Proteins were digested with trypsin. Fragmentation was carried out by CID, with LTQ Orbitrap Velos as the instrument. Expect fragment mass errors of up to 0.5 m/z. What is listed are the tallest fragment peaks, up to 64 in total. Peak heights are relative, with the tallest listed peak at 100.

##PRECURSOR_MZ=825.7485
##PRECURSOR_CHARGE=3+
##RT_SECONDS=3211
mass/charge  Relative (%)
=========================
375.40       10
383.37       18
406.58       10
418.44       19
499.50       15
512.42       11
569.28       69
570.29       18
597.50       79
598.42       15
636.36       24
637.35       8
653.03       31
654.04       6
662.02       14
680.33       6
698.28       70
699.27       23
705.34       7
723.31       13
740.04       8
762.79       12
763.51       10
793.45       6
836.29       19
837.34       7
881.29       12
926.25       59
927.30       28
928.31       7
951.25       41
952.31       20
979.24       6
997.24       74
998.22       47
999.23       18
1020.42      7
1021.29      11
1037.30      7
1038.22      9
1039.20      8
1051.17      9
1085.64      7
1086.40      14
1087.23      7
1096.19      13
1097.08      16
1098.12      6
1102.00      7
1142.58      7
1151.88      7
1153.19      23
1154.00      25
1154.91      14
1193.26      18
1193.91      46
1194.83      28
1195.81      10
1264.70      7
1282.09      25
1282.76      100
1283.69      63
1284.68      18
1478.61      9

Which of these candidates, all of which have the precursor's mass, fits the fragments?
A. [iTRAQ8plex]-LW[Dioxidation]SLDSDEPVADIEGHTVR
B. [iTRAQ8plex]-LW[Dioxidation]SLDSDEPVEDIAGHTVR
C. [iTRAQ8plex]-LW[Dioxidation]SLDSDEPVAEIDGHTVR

[iTRAQ8plex]-LW[Dioxidation]SLDSDEPVADIEGHTVR, choice A.

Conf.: 90%
Explained peaks:
1282.76	b8
597.50	y11²⁺
997.24	y9
698.28	y6
569.28	y5
1283.69	b8 isotope
926.25	y8
998.22	y9 isotope
951.25	b5
927.30	y8 isotope
636.36	b2
699.27	y6 isotope
952.31	b5 isotope
836.29	b4
570.29	y5 isotope
499.50	y9²⁺
662.02	y12²⁺
723.31	b3
762.79	y14²⁺
512.42	y4
375.40	y3
1051.17	b16²⁺
1478.61	b10
637.35	b2 isotope
740.04	b10²⁺
837.34	b4 isotope
705.34	b3-H2O
1264.70	b8-H2O
1102.00	b17²⁺
793.45	y7-H2O
680.33	y6-H2O